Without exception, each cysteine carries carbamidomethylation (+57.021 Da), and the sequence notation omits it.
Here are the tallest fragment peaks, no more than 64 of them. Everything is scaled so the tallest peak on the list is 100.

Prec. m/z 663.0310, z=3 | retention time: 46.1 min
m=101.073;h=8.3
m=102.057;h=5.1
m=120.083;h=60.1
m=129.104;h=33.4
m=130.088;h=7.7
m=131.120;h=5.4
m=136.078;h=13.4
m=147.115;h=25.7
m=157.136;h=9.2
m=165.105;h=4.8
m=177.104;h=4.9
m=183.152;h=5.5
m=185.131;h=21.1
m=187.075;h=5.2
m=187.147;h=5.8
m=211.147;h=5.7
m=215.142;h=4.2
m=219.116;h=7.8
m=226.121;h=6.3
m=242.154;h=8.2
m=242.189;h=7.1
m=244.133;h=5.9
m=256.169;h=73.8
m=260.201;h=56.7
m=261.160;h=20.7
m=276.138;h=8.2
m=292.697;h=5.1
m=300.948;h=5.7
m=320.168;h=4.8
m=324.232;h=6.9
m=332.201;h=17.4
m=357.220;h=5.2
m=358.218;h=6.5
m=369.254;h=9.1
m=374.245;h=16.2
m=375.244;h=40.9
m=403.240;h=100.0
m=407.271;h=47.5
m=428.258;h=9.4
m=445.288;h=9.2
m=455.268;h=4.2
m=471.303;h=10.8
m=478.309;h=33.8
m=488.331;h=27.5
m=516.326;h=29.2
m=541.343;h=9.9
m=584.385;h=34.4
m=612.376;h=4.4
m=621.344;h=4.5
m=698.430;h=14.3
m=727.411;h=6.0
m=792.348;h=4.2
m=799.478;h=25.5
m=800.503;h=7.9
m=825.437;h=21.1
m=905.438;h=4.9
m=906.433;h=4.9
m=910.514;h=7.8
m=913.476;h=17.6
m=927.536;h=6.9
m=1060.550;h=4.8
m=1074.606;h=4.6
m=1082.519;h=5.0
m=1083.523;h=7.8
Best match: IDKAIADGEFQTNPILNK, 99%
Modified residues: none
Elemental formula: C88H143N23O29
Monoisotopic mass: 1986.0422 Da
Explained intensity: 42%
Residues whose order the peaks leave open: I1-K3, G8-E9, P14-I15
Fragment assignments: internal-AIA at 256.169 | imm. F at 120.083 | y5 at 584.385 | y1-H2O at 129.104 | y1 at 147.115 | y7 at 799.478 | y2 at 261.160 | b9 at 913.476 | y3 at 374.245 | y6 at 698.430 | b5 at 541.343 | b4 at 428.258 | imm. Q at 101.073 | y8-NH3 at 910.514 | y1-NH3 at 130.088 | y8 at 927.536 | internal-PIL at 324.232 | b7 at 727.411 | y2-NH3 at 244.133 | b3 at 357.220 | y5(2+) at 292.697 | imm. E at 102.057 | b10 at 1060.550 | y9 at 1074.606 | b6 at 612.376 | y8-H2O(2+) at 455.268

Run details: Sample conditions: material: bacterial cells; medium: meat simulation medium; time: exponential growth phase. The digest was prepared with trypsin. Recorded with HCD fragmentation (instrument: Q Exactive HF-X).